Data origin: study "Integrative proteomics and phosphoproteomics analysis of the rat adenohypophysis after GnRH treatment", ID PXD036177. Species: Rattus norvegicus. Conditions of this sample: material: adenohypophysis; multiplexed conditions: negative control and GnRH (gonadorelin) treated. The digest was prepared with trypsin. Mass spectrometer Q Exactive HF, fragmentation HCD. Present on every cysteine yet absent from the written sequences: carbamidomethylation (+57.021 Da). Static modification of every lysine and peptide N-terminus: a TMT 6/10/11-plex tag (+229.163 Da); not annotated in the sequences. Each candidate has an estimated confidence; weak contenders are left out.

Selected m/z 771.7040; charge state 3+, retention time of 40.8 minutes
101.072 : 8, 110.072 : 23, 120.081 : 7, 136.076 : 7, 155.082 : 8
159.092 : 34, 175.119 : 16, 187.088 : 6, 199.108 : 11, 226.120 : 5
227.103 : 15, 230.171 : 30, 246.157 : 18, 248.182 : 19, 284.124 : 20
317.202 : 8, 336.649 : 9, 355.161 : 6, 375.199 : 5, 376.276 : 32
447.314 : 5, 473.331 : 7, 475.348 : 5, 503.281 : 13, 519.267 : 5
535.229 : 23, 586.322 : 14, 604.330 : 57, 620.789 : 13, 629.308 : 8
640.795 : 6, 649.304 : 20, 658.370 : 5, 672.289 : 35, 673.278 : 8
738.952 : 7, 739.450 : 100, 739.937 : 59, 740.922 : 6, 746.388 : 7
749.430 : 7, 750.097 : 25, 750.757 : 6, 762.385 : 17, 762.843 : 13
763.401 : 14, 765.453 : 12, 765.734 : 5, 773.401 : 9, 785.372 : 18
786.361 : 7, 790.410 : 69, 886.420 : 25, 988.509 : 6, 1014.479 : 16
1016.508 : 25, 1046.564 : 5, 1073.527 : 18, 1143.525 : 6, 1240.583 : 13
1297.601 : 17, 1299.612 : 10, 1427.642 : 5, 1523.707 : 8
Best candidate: SWTWPEGPEQTLHCEAR, 0.99
PTMs: only the fixed ones; Elemental formula: C99[13C]4H150N27[15N]O31S; Intensity explained: 59%; Cleavages seen: 15 of 16; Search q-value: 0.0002; Protein: Intercellular adhesion molecule 5 (Icam5, D4A435); Residues: 418-434; Species: Rattus norvegicus; Stretches of unproven order: P5-E6
Interpreted peaks: 101.07 imm Q, 110.07 imm H, 155.08 int. GP, 159.09 imm W, 175.12 y1, 199.11 int. PE-CO, 227.10 int. PE, 230.17 cleaved tag, 246.16 y2, 284.12 int. PEG, 317.20 b1, 336.65 y5++, 355.16 int. PEQ, 375.20 y3, 503.28 b2, 535.23 y4, 586.32 b3-H2O, 604.33 b3, 620.79 y10++, 640.80 y11-NH3++, 649.30 y11++, 672.29 y5, 785.37 y6, 790.41 b4, 886.42 y7, 988.51 a6, 1014.48 y8, 1016.51 b6, 1073.53 b7, 1143.53 y9, 1240.58 y10, 1297.60 y11, 1299.61 b9, 1523.71 y13